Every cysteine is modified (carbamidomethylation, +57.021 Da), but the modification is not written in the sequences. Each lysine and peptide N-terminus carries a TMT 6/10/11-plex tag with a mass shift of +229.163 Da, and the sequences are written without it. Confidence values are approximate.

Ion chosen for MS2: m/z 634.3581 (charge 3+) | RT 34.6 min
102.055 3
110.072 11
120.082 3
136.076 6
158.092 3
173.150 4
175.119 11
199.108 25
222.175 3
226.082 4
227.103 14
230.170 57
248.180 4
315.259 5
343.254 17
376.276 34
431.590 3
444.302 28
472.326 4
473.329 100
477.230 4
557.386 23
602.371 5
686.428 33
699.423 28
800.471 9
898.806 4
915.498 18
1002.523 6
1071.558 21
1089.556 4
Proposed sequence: ITIENDSSLPEPK 99%
Modifications: only the fixed ones
Theoretical neutral mass: 1900.0559 Da
Mass error: -1.8 ppm
Protein's organism: Danio rerio
Order not shown by the fragments: none
Assigned peaks: y1 (376.276), y2 (473.329), y3 (602.371), y4 (699.423), b1 (343.254), b2 (444.302), b3 (557.386), b4 (686.428), b5 (800.471), b6 (915.498), b7 (1002.523), b8 (1089.556), b8-H2O (1071.558), a1 (315.259), internal-PE-CO (199.108), internal-PE (227.103), imm E (102.055), intact tag (230.170)

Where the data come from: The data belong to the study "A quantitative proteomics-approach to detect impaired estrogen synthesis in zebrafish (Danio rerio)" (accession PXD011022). Sample species: Danio rerio. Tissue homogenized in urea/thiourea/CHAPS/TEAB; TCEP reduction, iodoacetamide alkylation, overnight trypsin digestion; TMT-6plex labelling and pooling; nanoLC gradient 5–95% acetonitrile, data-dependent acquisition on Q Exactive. Recorded for this sample: material: testis; time: 21 days exposure. The protease used was trypsin. Instrument used: Q Exactive.